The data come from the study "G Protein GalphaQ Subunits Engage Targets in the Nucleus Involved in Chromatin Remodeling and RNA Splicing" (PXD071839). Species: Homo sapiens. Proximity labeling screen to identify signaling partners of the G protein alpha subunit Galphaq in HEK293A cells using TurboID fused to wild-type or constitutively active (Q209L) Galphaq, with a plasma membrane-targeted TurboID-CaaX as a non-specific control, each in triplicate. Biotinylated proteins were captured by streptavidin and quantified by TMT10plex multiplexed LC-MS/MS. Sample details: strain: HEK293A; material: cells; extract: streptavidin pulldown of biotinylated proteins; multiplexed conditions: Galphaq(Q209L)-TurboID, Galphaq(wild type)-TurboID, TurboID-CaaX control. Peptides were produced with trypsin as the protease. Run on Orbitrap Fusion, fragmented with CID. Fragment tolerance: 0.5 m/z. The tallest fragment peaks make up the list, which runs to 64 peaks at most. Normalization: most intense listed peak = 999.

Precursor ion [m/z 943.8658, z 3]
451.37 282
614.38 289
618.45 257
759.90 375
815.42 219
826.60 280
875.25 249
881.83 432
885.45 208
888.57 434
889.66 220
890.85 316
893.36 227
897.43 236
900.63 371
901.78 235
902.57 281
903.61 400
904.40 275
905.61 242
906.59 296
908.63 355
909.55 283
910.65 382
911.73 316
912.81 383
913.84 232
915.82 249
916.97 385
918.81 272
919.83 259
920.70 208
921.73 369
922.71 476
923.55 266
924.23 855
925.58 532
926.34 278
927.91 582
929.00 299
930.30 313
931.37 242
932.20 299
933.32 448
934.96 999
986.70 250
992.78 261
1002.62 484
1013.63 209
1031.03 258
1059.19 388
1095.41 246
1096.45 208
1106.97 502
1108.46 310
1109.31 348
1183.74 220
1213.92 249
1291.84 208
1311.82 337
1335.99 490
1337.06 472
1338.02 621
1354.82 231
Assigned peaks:
| m/z | ion |
|---|---|
| 451.37 | y1 +K[TMTpro] |
| 614.38 | y2 +Y |
| 826.60 | y4 +LV |
| 986.70 | y5 +C[Carbamidomethyl] |
| 759.90 | y10 2+ |
| 1106.97 | y17 2+ |
| 1213.92 | y19 2+ +TL |
| 618.45 | b3 +[TMTpro]-VTL |
| 1013.63 | b7 |
| 1183.74 | b9 +GI |
| 1311.82 | b10 +Q |
| 922.71 | b15 2+ |
| 1002.62 | b16 2+ +C[Carbamidomethyl] |
| 1059.19 | b17 2+ +L |
| 1108.46 | b18 2+ +V |
ID: [TMTpro]-VTLPLQGGIQPNPSHC[Carbamidomethyl]LVYK[TMTpro]
Match confidence: 99%
Other possibilities: n/a
Mods: a TMTpro tag on the N-terminus, carbamidomethylation on C16 and a TMTpro tag on K20
Calculated monoisotopic mass: 2828.5868 Da
Bond coverage: 10 of 19
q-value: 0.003
Protein match: Nephrocystin-4 (NPHP4, O75161)